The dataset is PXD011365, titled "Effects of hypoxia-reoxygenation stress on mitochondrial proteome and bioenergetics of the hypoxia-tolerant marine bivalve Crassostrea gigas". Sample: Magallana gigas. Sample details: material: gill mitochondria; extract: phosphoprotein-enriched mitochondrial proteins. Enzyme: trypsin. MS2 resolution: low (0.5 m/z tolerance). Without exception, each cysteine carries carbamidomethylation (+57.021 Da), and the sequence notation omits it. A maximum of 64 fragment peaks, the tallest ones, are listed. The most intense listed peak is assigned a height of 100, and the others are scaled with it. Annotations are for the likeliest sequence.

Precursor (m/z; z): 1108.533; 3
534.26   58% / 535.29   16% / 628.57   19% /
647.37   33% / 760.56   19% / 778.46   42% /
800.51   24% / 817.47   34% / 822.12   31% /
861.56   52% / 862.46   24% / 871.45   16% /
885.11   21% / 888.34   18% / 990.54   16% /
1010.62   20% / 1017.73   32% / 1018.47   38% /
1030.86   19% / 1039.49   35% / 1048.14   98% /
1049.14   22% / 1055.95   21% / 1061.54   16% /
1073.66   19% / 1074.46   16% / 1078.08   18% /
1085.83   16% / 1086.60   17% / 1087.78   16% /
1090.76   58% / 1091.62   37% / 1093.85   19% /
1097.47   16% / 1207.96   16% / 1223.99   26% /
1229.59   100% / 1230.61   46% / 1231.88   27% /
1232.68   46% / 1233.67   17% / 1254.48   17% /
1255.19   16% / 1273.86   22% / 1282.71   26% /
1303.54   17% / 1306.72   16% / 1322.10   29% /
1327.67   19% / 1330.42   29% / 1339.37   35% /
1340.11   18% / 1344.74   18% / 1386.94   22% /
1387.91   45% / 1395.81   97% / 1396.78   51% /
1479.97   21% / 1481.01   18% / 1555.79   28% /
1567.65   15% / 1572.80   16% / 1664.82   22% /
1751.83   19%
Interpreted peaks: 534.26 -> y(4), 535.29 -> y(4) isotope, 647.37 -> y(5), 760.56 -> y(6), 778.46 -> y(14)^2+, 800.51 -> b(7)-NH3, 817.47 -> b(7), 822.12 -> y(15)^2+, 861.56 -> y(7), 862.46 -> y(7) isotope, 871.45 -> b(8)-NH3, 885.11 -> b(16)^2+, 990.54 -> b(18)^2+, 1017.73 -> y(9), 1048.14 -> b(19)^2+, 1093.85 -> y(20)^2+, 1229.59 -> y(11), 1230.61 -> y(11) isotope, 1254.48 -> y(23)^2+, 1282.71 -> b(24)^2+, 1303.54 -> y(24)^2+, 1306.72 -> b(12)-NH3, 1327.67 -> y(12)-NH3, 1339.37 -> b(25)^2+, 1344.74 -> y(12), 1395.81 -> b(26)^2+, 1555.79 -> y(14), 1751.83 -> b(16)-NH3
Peptide: QHPELLVASYNANEDSPNDPDGVTLIWNSK (prob. 0.90)
Modifications: none; Explained intensity: 53%; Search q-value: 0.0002; Order not shown by the fragments: Q1-L6, A8-Y10, N11-D15, P17-N18, P20-D21, G22-V23, W27-K30